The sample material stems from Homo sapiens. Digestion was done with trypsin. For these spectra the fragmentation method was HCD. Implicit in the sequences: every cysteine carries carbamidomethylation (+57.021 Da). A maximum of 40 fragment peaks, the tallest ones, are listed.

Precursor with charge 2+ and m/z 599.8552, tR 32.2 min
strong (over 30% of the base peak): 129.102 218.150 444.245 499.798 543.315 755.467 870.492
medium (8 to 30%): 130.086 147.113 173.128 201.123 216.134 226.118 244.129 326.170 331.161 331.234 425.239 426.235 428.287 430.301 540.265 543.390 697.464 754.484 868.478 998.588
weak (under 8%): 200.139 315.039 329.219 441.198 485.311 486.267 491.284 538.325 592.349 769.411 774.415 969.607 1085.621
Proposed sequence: LSKDPN[Deamidated]IVIAK
Estimated probability: 99%
Mass error: -0.9 ppm
Intensity explained: 88%
Bond coverage: 9 of 10
From protein: Protein disulfide-isomerase A3 (PDIA3, P30101)
Protein's organism: Homo sapiens
Order not fixed by the main ion series: P5-N6
Explained peaks: y_1 (147.113), y_2 (218.150), y_3 (331.234), y_4 (430.301), y_5 (543.390), y_7 (755.467), y_8 (870.492), y_9 (998.588), y_9²⁺ (499.798), y_10 (1085.621), y_10²⁺ (543.315), b_2 (201.123), b_3 (329.219), b_4 (444.245), b_7 (769.411), b_8 (868.478), b_9²⁺ (491.284), y_1-H2O (129.102), y_1-NH3 (130.086), y_2-H2O (200.139), b_4-H2O (426.235), a_2 (173.128), internal SK (216.134), internal KD (244.129), internal PN[Deamidated]I (326.170), internal SKD (331.161), internal PN[Deamidated]IV (425.239), internal DPN[Deamidated]I (441.198), internal PN[Deamidated]IVI (538.325)